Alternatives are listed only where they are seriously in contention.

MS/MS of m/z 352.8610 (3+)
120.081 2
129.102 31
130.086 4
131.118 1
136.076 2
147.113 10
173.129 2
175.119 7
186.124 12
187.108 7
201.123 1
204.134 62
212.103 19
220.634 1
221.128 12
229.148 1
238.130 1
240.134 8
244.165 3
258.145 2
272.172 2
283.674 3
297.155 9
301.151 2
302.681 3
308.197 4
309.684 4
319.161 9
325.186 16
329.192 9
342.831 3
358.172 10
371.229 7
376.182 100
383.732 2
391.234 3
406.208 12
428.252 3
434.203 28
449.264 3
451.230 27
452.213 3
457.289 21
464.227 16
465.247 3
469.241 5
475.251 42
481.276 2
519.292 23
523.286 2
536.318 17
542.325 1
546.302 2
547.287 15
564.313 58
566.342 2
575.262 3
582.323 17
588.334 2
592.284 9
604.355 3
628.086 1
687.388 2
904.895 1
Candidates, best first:
1) EKPNLVGDGK [0.99]
Intensity explained: 64%
Order taken from the database: E1-K2, P3-N4
Fragment assignments: 129.10: y1-H2O, 130.09: y1-NH3, 147.11: y1, 186.12: y2-H2O, 187.11: y2-NH3, 204.13: y2, 212.10: internal PN, 238.13: y5^2, 240.13: b2-H2O, 258.15: b2, 301.15: y3-H2O, 319.16: y3, 325.19: internal PNL, 358.17: y4-H2O, 376.18: y4, 451.23: b4-H2O, 452.21: b4-NH3, 469.24: b4, 475.25: y5, 481.28: internal PNLVG, 564.31: b5-H2O, 582.32: b5, 588.33: y6

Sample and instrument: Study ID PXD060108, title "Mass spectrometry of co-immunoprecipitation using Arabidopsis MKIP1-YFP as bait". Biological source: Arabidopsis thaliana. Recorded for this sample: strain: Col-0; extract: anti-YFP co-immunoprecipitate. The peptides come from proteins digested with trypsin. Spectra from Q Exactive. Charge deconvolution was applied to those fragments whose charge was readable.